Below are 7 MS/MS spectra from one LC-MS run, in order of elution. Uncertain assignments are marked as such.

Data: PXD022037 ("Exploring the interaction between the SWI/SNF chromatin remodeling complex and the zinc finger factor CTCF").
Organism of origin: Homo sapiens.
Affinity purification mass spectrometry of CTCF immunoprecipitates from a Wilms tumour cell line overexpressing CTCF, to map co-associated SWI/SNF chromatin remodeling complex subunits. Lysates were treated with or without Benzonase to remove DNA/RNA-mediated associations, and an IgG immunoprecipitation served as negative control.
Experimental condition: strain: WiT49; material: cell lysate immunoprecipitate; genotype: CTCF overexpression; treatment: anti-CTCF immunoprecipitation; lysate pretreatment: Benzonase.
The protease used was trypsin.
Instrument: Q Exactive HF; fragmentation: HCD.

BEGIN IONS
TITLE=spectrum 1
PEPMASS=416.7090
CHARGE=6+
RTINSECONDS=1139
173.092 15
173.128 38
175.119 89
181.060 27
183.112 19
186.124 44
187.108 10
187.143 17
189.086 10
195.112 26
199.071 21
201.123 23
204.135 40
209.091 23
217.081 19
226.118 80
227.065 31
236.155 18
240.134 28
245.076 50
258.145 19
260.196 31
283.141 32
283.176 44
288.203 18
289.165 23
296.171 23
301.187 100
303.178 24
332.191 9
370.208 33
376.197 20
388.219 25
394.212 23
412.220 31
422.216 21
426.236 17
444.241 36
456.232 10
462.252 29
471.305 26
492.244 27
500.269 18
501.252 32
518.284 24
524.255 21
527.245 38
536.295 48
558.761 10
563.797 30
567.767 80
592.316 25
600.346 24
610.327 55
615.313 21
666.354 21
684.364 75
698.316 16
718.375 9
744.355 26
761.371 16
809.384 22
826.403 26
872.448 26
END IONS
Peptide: EDGNKPGKEDGNKPGKEDGNKPGK (prob. 0.90)
Error: +2.2 ppm; Backbone bonds with an ion: 7 of 23; Protein's organism: Staphylococcus aureus
Peak annotations: y2-H2O (186.12), y2-NH3 (187.11), y2 (204.14), a2 (217.08), b2-H2O (227.07), b2 (245.08), y3-H2O (283.18), y3 (301.19), y11+++ (376.20), internal-PGKE (412.22), internal-PGKED (527.25), y11++ (563.80), y6 (600.35), b7 (698.32), b8-NH3 (809.38), b8 (826.40)

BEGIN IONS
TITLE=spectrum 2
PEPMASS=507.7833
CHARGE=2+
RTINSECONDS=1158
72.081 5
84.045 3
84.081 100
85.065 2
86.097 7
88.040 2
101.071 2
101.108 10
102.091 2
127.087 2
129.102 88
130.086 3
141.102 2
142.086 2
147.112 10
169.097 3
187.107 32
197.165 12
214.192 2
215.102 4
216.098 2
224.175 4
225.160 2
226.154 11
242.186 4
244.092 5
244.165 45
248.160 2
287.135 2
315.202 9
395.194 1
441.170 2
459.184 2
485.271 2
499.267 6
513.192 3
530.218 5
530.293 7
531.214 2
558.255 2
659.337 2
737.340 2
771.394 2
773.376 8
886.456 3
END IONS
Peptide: KLNESQAPK (prob. 0.99)
Error: +1.5 ppm; Backbone bonds with an ion: 7 of 8; Protein's organism: Staphylococcus aureus
Peak annotations: imm. E-H2O (84.05), imm. K-NH3 (84.08), imm. L/I (86.10), imm. Q (101.07), a1 (101.11), y1-H2O (129.10), y1-NH3 (130.09), y1 (147.11), a2 (214.19), b2-H2O (224.18), b2-NH3 (225.16), y2-H2O (226.15), b2 (242.19), y2 (244.17), internal-SQA (287.14), y3 (315.20), internal-NESQ (459.18), b4 (485.27), precursor-NH3++ (499.27), y5 (530.29), y6 (659.34), b7 (771.39), y7 (773.38), y8 (886.46)

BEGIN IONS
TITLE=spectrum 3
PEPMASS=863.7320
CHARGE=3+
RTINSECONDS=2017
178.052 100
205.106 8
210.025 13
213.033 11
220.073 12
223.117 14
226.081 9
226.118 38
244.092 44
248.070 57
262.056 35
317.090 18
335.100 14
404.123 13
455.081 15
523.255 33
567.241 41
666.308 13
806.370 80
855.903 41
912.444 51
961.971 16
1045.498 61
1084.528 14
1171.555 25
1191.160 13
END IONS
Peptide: SC[Carbamidomethyl]SSSSAVIVPQPEDPDRANTSER (prob. 0.90)
Error: -1.2 ppm; Backbone bonds with an ion: 8 of 23; Protein's organism: Homo sapiens
Peak annotations: a2 (220.07), internal-PQ (226.12), b2 (248.07), b3-H2O (317.09), b3 (335.10), b4-H2O (404.12), y9++ (523.26), internal-PQPED (567.24), y14++ (806.37), y15++ (855.90), y16++ (912.44), y17++ (961.97), y9 (1045.50), y20++ (1084.53), y22++ (1171.56)

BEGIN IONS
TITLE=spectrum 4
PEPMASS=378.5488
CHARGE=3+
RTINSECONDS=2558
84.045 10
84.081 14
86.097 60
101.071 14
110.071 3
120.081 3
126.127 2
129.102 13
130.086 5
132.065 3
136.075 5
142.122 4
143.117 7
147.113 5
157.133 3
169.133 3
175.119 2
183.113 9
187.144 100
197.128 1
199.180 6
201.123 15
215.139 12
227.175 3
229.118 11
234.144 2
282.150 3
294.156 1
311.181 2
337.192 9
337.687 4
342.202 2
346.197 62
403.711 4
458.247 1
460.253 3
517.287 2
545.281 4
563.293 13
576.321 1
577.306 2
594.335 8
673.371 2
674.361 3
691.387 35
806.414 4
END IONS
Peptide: TLLDPGRFSK (prob. 0.99)
Error: +0.5 ppm; Backbone bonds with an ion: 6 of 9; Protein's organism: Homo sapiens
Peak annotations: imm. K-NH3 (84.08), imm. L/I (86.10), imm. F (120.08), y1-H2O (129.10), y1-NH3 (130.09), y1 (147.11), a2 (187.14), b2-H2O (197.13), internal-LL-CO (199.18), internal-LD-CO (201.12), b2 (215.14), internal-LL (227.18), internal-LD (229.12), y2 (234.14), internal-PGR (311.18), y6-H2O++ (337.19), y6-NH3++ (337.69), internal-LLD (342.20), y6++ (346.20), y7++ (403.71), internal-PGRF (458.25), y8++ (460.25), internal-PGRFS (545.28), y5-H2O (576.32), y5-NH3 (577.31), y5 (594.34), y6-H2O (673.37), y6-NH3 (674.36), y6 (691.39), y7 (806.41)

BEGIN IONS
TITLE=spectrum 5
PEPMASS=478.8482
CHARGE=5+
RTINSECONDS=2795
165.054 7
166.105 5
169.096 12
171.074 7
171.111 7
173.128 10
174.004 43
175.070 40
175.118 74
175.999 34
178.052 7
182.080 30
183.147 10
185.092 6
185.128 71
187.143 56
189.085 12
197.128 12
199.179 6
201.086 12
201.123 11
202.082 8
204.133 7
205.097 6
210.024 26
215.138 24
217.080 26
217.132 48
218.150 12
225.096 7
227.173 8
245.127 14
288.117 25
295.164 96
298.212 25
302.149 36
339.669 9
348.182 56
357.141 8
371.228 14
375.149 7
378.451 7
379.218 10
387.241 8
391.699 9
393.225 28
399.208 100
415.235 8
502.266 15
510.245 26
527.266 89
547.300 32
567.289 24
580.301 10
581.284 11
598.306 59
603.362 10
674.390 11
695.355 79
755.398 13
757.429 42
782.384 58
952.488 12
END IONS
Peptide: SSEAIKESSKFPFGISPAQSHR (prob. 0.90)
Error: +0.8 ppm; Backbone bonds with an ion: 9 of 21; Protein's organism: Homo sapiens
Peak annotations: internal-PA (169.10), internal-GI (171.11), internal-IS-CO (173.13), b2 (175.07), y1 (175.12), internal-SP (185.09), internal-AI (185.13), internal-SE-CO (189.09), internal-EA (201.09), internal-IS (201.12), internal-FG (205.10), internal-SE (217.08), internal-FP-CO (217.13), internal-SH (225.10), internal-FP (245.13), internal-SEA (288.12), internal-PFG (302.15), y6-NH3++ (339.67), y6++ (348.18), b4-H2O (357.14), internal-IKE (371.23), b4 (375.15), y7++ (391.70), y3 (399.21), internal-PFGI (415.24), internal-PFGIS (502.27), y4-NH3 (510.25), y4 (527.27), y5 (598.31), y6 (695.36), y7 (782.38), y9 (952.49)

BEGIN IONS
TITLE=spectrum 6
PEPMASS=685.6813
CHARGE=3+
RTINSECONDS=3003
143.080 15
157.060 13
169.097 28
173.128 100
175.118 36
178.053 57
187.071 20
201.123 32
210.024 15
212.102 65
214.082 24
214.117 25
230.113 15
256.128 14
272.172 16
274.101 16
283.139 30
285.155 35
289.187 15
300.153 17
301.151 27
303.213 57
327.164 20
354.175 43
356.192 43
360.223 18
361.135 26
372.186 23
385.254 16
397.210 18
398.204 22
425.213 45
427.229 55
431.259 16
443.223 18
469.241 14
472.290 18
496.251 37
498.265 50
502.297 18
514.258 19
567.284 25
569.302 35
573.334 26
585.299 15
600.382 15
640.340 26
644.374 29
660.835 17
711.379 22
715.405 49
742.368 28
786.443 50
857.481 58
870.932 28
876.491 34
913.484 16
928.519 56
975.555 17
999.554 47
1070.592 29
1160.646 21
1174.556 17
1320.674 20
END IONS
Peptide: SLNPALDGLTC[Carbamidomethyl]GLTSHDKR (prob. 0.90)
Error: +0.3 ppm; Backbone bonds with an ion: 6 of 18; Protein's organism: Homo sapiens
Peak annotations: a2 (173.13), y1 (175.12), b2 (201.12), y2 (303.21), y16++ (870.93), y8 (913.48), y10 (1174.56)

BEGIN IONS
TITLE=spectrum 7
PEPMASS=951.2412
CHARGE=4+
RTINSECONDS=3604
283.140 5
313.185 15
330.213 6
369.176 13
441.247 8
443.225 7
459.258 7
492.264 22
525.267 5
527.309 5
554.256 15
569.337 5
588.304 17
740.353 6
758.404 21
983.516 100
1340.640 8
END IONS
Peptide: VNVQKPPFSSPTLPSHFTLTSPVGDGQPQGIESQPK (prob. 0.60)
Peak annotations: internal-GQP (283.14), b3 (313.19), internal-PVGD (369.18), b4 (441.25), y4 (459.26), y9++ (492.26), internal-PQGIE (525.27), internal-PVGDGQ (554.26), b5 (569.34), y5 (588.30), y7 (758.40), y9 (983.52), y13 (1340.64)